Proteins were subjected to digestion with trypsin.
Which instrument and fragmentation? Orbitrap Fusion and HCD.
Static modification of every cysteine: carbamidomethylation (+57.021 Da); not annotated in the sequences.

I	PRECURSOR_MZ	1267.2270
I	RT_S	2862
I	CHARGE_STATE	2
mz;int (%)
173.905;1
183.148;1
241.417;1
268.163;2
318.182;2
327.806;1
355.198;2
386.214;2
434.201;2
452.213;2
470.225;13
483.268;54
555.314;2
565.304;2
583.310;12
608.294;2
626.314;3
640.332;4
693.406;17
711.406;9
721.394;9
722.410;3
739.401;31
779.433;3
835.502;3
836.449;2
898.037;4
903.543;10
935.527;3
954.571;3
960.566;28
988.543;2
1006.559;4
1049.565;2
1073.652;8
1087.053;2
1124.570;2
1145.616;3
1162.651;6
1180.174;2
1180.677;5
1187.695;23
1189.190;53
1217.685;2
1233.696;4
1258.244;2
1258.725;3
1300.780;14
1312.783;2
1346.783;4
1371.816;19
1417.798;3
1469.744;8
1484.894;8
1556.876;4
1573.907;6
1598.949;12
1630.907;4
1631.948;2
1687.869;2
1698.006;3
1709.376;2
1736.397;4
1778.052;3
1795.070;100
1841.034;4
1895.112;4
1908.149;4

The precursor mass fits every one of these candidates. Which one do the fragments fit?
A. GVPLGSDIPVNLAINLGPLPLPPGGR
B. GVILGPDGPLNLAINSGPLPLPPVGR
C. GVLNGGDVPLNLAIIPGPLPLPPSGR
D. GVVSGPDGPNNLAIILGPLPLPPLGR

Choice A, GVPLGSDIPVNLAINLGPLPLPPGGR. b and y ions matched to peaks: 28 for A, 2 for B, 1 for C and 1 for D.

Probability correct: 99%
Fragment matches:
355.198: internal PLGS
386.214: y4
470.225: internal PLGSD
483.268: y5
583.310: internal PLGSDI
626.314: b7
693.406: y7
711.406: a8
721.394: b8-H2O
739.401: b8
836.449: b9
898.037: y18^2+
903.543: y9
935.527: b10
954.571: y19^2+
960.566: y10
1049.565: b11
1073.652: y11
1145.616: b12-NH3
1162.651: b12
1180.174: y24-H2O^2+
1180.677: y24-NH3^2+
1187.695: y12
1189.190: y24^2+
1233.696: b13
1258.244: prec-H2O^2+
1258.725: prec-NH3^2+
1300.780: y13
1346.783: b14
1371.816: y14
1484.894: y15
1556.876: b16-NH3
1573.907: b16
1598.949: y16
1630.907: b17
1698.006: y17
1778.052: y18-NH3
1795.070: y18
1841.034: b19
1908.149: y19